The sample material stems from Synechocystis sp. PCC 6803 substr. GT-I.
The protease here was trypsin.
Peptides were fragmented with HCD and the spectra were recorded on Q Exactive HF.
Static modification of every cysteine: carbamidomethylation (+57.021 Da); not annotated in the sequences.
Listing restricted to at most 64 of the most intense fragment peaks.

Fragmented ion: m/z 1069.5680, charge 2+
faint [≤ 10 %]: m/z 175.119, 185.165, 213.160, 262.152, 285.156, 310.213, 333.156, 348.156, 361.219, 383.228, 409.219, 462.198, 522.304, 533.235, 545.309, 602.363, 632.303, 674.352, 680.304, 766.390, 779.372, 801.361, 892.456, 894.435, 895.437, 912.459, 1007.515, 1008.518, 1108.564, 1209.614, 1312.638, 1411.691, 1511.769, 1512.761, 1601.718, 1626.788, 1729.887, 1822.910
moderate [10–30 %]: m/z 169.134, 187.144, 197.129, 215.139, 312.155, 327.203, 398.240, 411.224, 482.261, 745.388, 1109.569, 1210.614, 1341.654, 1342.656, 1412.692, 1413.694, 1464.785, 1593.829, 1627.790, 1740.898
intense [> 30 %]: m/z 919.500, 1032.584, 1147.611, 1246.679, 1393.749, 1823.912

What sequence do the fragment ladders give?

Neutral mass 2137.121 Da (precursor m/z 1069.5680, 2+).

The y ladder begins at 19.018 (water plus a proton) and is read from the C-terminus:
y1 175.119: +156.101 = R
y2 262.152: +87.033 = S
y3 361.219: +99.067 = V
y ion 602.363: +241.144 = tentatively L/I + Q, order unknown
y ion 919.500: +317.137 = tentatively M + W, order unknown
y ion 1032.584: +113.084 = L/I
y ion 1147.611: +115.027 = D
y ion 1246.679: +99.068 = V
y ion 1393.749: +147.070 = F
y ion 1464.785: +71.036 = A
y ion 1593.829: +129.044 = E
y ion 1740.898: +147.069 = F
Remaining mass between the last y ion and MH+: 397.23 = a stretch that the mass alone does not identify

Here is the b series, read from the N-terminus and starting from a proton (1.007):
b2 213.160: +212.153 = tentatively L/I + V, order unknown
b3 327.203: +114.043 = N
b4 398.240: +71.037 = A
b5 545.309: +147.069 = F
b6 674.352: +129.043 = E
b7 745.388: +71.036 = A
b8 892.456: +147.068 = F

Reading, N- to C-terminus: [gap 212.153]NAFEAFVDL[gap 317.137][gap 241.144]VSR (unresolved stretches are given as masses). Read L as L or I.

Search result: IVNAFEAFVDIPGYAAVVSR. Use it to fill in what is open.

212.153: IV, 212.152 by calculation
317.137: PGY, 317.138 by calculation
241.144: AAV, 241.143 by calculation
The peptide's calculated mass is 2137.121 Da.

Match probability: 0.99
Peak identities:
175.119  y1 +R
262.152  y2 +S
361.219  y3 +V
602.363  y6 +AAV
919.500  y9 +PGY
1032.584  y10 +I
1147.611  y11 +D
1246.679  y12 +V
1393.749  y13 +F
1464.785  y14 +A
1593.829  y15 +E
1740.898  y16 +F
213.160  b2 +IV
327.203  b3 +N
398.240  b4 +A
545.309  b5 +F
674.352  b6 +E
745.388  b7 +A
892.456  b8 +F
185.165  a2
285.156  int. VNA
333.156  int. NAF
348.156  int. AFE
462.198  int. NAFE
Likely interfering peptide: TLVPVDVAMTTLEQDIYAR (2+), giving b2 215.139, y3 409.219, y4 522.304, y7 894.435, y8 1007.515, y9 1108.564, y10 1209.614, y12 1411.691